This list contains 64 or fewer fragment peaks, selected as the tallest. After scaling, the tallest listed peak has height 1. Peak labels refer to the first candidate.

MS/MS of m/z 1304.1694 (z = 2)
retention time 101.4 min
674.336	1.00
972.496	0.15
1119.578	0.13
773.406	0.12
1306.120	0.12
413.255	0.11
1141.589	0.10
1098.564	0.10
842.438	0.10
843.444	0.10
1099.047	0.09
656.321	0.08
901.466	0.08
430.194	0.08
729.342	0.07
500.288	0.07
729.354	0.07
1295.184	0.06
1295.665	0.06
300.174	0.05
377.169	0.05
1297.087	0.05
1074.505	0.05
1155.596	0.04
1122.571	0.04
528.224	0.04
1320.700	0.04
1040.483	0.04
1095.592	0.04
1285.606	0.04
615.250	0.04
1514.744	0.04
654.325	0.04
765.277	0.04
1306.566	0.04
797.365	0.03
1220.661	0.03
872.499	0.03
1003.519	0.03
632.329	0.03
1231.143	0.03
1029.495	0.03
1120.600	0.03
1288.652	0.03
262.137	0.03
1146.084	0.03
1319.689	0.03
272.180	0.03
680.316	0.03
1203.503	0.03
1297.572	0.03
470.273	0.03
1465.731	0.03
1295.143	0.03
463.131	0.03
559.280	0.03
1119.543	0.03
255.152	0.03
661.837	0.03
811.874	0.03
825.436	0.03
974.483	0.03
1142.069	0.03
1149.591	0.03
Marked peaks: y(6) at 674.336 | y(9) at 972.496 | y(10) at 1119.578 | y(7) at 773.406 | b(3) at 413.255 | b(11) at 1141.589 | b(8) at 842.438 | b(8) isotope at 843.444 | y(6)-H2O at 656.321 | y(8) at 901.466 | b(4) at 500.288 | b(7) at 729.354 | prec-H2O²⁺ at 1295.184 | prec-NH3²⁺ at 1295.665 | b(2) at 300.174 | y(3) at 377.169 | y(12) isotope at 1320.700 | b(6)-H2O at 654.325 | b(12) at 1288.652 | y(2) at 262.137 | y(22)-NH3²⁺ at 1146.084 | y(12) at 1319.689 | a(2) at 272.180 | y(5)-H2O at 559.280
Shortlist:
- IWISN(deam)GGIAEVFTVFAQVPTVDDK - 0.95
Modifications: deamidation on N5; Calculated monoisotopic mass: 2606.3268 Da; Explained intensity: 62%; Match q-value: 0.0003; Order not shown by the fragments: I1-W2, N5-G7, A9-V11, T13-V14, P19-V21, D23-K24

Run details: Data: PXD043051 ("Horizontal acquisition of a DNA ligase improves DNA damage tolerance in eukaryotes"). The sample originates from Adineta vaga. The sample: material: whole animal soluble protein extract. Proteolysis was carried out with trypsin. For these measurements the instrument was timsTOF Pro.